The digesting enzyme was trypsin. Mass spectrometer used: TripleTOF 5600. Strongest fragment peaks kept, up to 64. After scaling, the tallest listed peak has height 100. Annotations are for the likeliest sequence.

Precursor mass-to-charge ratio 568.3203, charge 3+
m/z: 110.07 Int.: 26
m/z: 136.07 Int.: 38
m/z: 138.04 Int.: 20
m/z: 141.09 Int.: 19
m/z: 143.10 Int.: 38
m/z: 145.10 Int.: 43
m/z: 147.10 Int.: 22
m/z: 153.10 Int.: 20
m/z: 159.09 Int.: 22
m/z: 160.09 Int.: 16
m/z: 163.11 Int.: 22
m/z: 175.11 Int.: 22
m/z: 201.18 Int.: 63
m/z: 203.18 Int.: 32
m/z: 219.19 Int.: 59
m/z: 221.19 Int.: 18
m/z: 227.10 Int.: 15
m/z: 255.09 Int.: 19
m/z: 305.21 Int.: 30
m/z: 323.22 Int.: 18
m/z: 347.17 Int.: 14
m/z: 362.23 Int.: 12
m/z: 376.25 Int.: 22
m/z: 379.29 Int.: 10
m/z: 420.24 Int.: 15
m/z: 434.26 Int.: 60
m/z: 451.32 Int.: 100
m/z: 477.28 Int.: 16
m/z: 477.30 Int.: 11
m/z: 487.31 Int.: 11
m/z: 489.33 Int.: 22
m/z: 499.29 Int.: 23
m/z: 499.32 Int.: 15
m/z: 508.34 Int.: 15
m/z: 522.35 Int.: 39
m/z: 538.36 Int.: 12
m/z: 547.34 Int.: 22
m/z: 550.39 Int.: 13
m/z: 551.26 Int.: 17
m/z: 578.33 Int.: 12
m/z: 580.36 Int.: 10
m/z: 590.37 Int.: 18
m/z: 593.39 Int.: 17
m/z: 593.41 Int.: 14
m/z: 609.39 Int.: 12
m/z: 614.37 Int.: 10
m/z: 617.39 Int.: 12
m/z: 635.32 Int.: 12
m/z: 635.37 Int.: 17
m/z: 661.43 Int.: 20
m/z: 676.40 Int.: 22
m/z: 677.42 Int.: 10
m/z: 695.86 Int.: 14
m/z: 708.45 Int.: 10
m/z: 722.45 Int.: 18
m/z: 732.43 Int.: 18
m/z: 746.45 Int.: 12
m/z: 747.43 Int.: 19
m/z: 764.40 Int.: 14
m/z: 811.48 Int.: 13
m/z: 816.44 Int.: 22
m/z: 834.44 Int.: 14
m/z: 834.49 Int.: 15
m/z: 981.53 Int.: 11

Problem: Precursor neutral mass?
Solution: 1701.939 Da = 3 × (m/z − 1.00728).

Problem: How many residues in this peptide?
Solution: The peptide is 10 residues long.

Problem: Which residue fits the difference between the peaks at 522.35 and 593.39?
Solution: gap=71.04; residue=alanine (A); residue mass=71.04

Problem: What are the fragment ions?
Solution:
y1+	451.32
b1+	434.26
y2+	522.35
b5-H2O+	816.44
b2+	547.34
y3+	593.39
b5+	834.44

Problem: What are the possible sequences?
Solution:
  [iTRAQ8plex]-EIEASFEAAK[iTRAQ8plex] | 99%

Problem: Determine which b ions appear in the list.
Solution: b1, b2 and b5.